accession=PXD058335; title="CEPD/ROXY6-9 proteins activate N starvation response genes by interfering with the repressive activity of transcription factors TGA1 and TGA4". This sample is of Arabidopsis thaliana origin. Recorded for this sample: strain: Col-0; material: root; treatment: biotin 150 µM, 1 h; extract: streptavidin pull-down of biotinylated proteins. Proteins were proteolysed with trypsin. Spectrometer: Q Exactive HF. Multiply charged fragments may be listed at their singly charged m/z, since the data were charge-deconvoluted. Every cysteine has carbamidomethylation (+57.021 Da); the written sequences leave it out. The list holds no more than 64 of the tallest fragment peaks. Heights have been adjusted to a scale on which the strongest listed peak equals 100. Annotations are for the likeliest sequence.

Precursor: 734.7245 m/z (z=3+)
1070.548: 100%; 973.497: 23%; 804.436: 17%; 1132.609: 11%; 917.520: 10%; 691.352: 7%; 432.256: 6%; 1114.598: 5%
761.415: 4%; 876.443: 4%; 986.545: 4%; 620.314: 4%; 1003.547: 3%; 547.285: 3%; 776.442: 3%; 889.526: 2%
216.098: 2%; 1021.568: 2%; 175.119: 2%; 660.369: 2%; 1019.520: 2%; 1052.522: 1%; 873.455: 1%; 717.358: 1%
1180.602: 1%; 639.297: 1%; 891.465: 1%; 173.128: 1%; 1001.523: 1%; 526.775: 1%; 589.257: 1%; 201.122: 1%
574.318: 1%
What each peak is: 173.128 internal LS-CO, 175.119 y_1, 201.122 internal LS, 216.098 internal SQ, 432.256 y_4, 526.775 y_10-H2O^2+, 547.285 y_5, 620.314 b_7, 639.297 internal PPDTIN[+0.9840], 660.369 y_6, 691.352 b_8, 761.415 y_7, 776.442 a_9, 804.436 b_9, 876.443 y_8, 889.526 a_10, 917.520 b_10, 973.497 y_9, 986.545 b_11-H2O, 1070.548 y_10, 1114.598 b_12-H2O, 1132.609 b_12, 1180.602 y_11-H2O
Hits: {"GGGPTHLAILSQPPDTIN[+0.9840]GSLR": "99%"}
Formula: C95H156N28O32; Cleavages seen: 12 of 21; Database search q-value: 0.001; Precursor neutral mass: 2201.152 Da; Order taken from the database: G1-L7, S11-Q12, G19-L21